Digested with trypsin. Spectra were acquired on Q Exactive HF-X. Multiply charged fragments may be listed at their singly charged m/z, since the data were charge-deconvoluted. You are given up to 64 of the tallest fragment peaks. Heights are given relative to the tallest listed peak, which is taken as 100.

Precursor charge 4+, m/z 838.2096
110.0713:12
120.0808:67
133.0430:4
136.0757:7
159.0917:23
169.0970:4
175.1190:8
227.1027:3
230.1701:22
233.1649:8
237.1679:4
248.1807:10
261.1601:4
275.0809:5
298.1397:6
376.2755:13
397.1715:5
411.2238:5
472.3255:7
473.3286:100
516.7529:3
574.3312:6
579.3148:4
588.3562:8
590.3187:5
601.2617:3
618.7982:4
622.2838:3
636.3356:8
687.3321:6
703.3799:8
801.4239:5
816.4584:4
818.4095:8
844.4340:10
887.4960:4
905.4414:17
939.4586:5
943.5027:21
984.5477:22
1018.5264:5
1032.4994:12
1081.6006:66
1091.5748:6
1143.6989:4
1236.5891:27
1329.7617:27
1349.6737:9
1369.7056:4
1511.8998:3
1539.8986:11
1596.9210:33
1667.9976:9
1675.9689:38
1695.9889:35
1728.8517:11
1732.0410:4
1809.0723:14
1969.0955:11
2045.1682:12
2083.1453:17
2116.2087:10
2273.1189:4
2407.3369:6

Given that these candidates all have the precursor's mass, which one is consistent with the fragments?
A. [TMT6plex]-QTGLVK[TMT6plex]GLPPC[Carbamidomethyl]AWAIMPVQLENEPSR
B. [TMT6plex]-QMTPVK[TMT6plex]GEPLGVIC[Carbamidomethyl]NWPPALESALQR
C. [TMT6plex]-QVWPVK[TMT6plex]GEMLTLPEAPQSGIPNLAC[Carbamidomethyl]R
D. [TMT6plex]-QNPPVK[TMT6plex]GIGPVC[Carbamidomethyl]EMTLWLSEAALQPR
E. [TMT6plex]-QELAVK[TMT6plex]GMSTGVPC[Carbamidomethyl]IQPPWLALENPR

The answer is [TMT6plex]-QMTPVK[TMT6plex]GEPLGVIC[Carbamidomethyl]NWPPALESALQR, option B. b and y ions with a match: 1 for A, 16 for B, 1 for C, 2 for D and 1 for E.

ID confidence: 0.99
Fragment annotation:
  133.0430 C(cam) immonium
  159.0917 W immonium
  175.1190 y1
  230.1701 tag ion
  411.2238 internal-PALE
  574.3312 y5
  590.3187 b3
  703.3799 y6
  816.4584 y7
  887.4960 y8
  984.5477 y9
  1081.6006 y10
  1143.6989 b6
  1329.7617 b8
  1511.8998 a10
  1539.8986 b10
  1596.9210 b11
  1667.9976 a12
  1695.9889 b12
  1809.0723 b13
  1969.0955 b14
  2083.1453 b15